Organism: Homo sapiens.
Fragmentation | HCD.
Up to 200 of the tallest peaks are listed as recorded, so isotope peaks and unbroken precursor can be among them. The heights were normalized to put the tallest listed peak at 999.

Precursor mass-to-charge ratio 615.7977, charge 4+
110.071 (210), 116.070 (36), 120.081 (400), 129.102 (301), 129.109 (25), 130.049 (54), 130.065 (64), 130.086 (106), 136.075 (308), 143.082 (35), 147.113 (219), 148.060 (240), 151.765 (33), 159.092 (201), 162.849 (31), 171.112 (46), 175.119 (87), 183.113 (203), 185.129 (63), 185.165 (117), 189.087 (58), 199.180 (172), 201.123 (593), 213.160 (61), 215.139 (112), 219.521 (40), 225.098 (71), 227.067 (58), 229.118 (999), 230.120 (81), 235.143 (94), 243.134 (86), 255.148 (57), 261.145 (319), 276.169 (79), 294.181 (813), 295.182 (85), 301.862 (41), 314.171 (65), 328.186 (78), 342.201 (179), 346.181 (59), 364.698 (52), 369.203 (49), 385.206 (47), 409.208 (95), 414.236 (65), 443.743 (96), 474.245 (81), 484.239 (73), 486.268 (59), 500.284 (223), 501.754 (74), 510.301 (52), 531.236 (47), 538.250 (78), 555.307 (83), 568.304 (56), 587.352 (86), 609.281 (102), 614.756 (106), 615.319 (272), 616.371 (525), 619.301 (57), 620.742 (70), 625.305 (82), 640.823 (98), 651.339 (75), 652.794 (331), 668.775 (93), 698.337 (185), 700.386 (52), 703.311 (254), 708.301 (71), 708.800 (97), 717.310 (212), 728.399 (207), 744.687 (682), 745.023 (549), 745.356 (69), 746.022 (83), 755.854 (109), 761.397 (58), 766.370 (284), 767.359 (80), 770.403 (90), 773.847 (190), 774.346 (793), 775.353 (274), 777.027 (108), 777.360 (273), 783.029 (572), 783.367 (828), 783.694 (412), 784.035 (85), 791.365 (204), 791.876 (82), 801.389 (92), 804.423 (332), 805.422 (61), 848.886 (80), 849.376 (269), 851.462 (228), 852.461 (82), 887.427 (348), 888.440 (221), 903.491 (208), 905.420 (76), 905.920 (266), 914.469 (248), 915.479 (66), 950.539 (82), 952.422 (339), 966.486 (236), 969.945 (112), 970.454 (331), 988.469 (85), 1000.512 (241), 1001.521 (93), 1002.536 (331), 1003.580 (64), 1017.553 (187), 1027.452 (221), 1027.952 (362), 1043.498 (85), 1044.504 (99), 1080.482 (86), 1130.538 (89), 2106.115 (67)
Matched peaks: y1 +K at 147.113; y2 +F at 294.181; y3 +D at 409.208; y4 +E at 538.250; y5 +I at 651.339; y6 +D at 766.370; y8 +DA at 952.422; y9 +Q at 1080.482; y10(2+) +H at 609.281; y11(2+) +S at 652.794; y12(2+) +E at 717.310; y13(2+) +L at 773.847; y18(3+) at 744.687; b2 +VE at 229.118; b6(2+) at 364.698; b7 +W at 914.469; b15(2+) at 905.420; y1-H2O at 129.102; y1-NH3 at 130.086; y2-H2O at 276.169; y12-H2O(2+) at 708.301; y12-NH3(2+) at 708.800; y17-NH3(2+) at 1043.498; a2 at 201.123; H immonium at 110.071; F immonium at 120.081; W immonium at 159.092; b2 M+1 at 230.120; y2 M+1 at 295.182; y18(3+) M+1 at 745.023; y18(3+) M+2 at 745.356; b7 M+1 at 915.479
Best match: VEEKIEWLESHQDADIEDFK (0.90)
PTMs: none | Intensity explained: 35% | Protein match: Endoplasmic reticulum chaperone BiP (HSPA5, P11021) | Species: Homo sapiens | Neutral mass: 2459.162 Da | Order not shown by the fragments: V1-E2, E3-E6, D13-A14